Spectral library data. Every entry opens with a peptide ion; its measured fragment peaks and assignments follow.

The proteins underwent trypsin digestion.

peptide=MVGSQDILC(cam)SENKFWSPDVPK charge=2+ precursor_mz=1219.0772
168.065,79; 203.121,131 "a_2"; 204.086,121; 213.086,118 "int(PD)"; 226.154,168 "y_2-H2O"; 231.115,83 "b_2"; 244.094,49 "int(QD)"; 244.165,1000 "y_2"; 274.091,54; 284.160,36;
288.136,46 "b_3"; 300.118,87 "int(SPD)"; 312.154,98 "int(PDV)"; 331.124,37 "int(SQD)"; 343.233,219 "y_3"; 366.138,61; 371.191,47; 372.187,37 "int(ENK)"; 388.145,163 "int(GSQD)"; 399.186,68 "int(SPDV)";
473.236,40; 483.218,36; 487.213,63; 501.231,65; 555.312,469 "y_5"; 585.265,38; 600.229,53; 618.252,179 "b_6"; 632.268,35; 642.343,265 "y_6";
686.316,37; 703.344,73 "a_7"; 713.320,56 "b_7-H2O"; 731.337,113 "b_7"; 828.422,141 "y_7"; 844.424,53 "b_8"; 879.395,49; 894.608,51; 974.470,49; 975.488,152 "y_8";
1039.427,53; 1103.583,64 "y_9"; 1104.020,73 "y_19²⁺"; 1152.510,51; 1190.545,42; 1210.575,49; 1346.669,48 "y_11"; 1350.582,63; 1433.702,163 "y_12"; 1463.659,57;
1576.719,56 "y_13-NH3"; 1591.722,38 "b_14-H2O"; 1592.716,43 "b_14-NH3"; 1593.733,260 "y_13"; 1609.733,88 "b_14"; 1610.717,36; 1706.817,240 "y_14"; 1795.810,84 "b_15"; 1819.891,64 "y_15"; 1864.819,35 "b_16-H2O";
1882.842,69 "b_16"; 1934.927,54 "y_16"; 2094.933,70 "b_18"; 2193.994,63 "b_19"
Match confidence: confident, 99%

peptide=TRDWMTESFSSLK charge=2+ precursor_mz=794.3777
110.071,72; 120.081,814 "F immonium"; 129.102,822 "y_1-H2O"; 130.086,664 "y_1-NH3"; 136.075,261; 147.112,1000 "y_1"; 165.102,91; 173.128,124 "int(SL-CO)"; 175.118,110; 201.123,242 "int(SL)";
207.112,80; 229.118,110; 241.129,177 "b_2-NH3"; 242.186,122 "y_2-H2O"; 258.155,101 "b_2"; 260.196,454 "y_2"; 276.165,159; 304.129,122; 308.105,71; 347.228,404 "y_3";
356.156,127 "b_3-NH3"; 373.183,283 "b_3"; 434.260,395 "y_4"; 492.767,124; 495.208,183 "b_8-H2O²⁺"; 504.214,127 "b_8²⁺"; 559.259,129 "b_4"; 566.290,74; 581.326,102 "y_5"; 668.359,230 "y_6";
681.314,102; 690.300,355 "b_5"; 772.363,175; 776.368,115; 779.375,72; 785.367,214 "precursor-H2O²⁺"; 791.348,177 "b_6"; 818.459,101; 892.397,106 "a_7"; 898.453,194 "y_8";
906.464,92; 919.512,155; 920.390,539 "b_7"; 939.523,86; 984.527,393; 989.412,282 "b_8-H2O"; 1007.422,619 "b_8"; 1029.490,152 "y_9"; 1032.593,175; 1126.500,291 "a_9";
1154.484,298 "b_9"; 1213.526,166 "a_10"; 1215.562,140 "y_10"; 1223.515,172 "b_10-H2O"; 1241.521,283 "b_10"; 1281.682,145; 1300.564,346 "a_11"; 1310.544,562 "b_11-H2O"; 1312.573,70 "y_11-H2O"; 1328.552,677 "b_11";
1330.591,158 "y_11"; 1413.642,583 "a_12"; 1441.641,395 "b_12"; 1459.638,141
Match confidence: confident, 99%